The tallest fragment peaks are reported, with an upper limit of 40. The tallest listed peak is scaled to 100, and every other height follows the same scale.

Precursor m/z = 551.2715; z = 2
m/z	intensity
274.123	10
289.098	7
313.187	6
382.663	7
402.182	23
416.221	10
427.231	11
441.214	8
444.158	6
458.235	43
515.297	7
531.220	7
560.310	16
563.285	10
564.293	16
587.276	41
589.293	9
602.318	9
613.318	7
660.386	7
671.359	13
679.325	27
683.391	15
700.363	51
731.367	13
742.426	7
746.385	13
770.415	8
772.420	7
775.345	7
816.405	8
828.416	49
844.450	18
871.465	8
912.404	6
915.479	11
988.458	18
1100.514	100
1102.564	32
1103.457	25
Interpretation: IC[+57.0215]QLEPEGR
ID confidence: 99%
Not ruled out: n/a
Molecular formula: C45H76N14O16S | Calculated monoisotopic mass: 1100.5284 Da | Cleavages seen: 5 of 8 | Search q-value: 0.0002 | Protein match: Nesprin-3 (SYNE3, Q6ZMZ3)
Identified fragments: 274.123 -> b2; 402.182 -> b3; 441.214 -> y4-NH3; 458.235 -> y4; 531.220 -> C[+57.0215]QLE internal; 587.276 -> y5; 700.363 -> y6; 828.416 -> y7; 988.458 -> y8

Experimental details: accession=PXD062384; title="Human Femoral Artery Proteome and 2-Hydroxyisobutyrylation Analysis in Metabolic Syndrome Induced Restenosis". The sample comes from Homo sapiens. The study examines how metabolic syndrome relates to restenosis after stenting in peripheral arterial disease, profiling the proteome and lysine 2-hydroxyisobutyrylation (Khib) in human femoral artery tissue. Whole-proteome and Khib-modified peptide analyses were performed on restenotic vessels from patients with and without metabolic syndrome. Cleavage enzyme: trypsin. The peptides were measured on timsTOF Pro. Charge deconvolution was applied to those fragments whose charge was readable.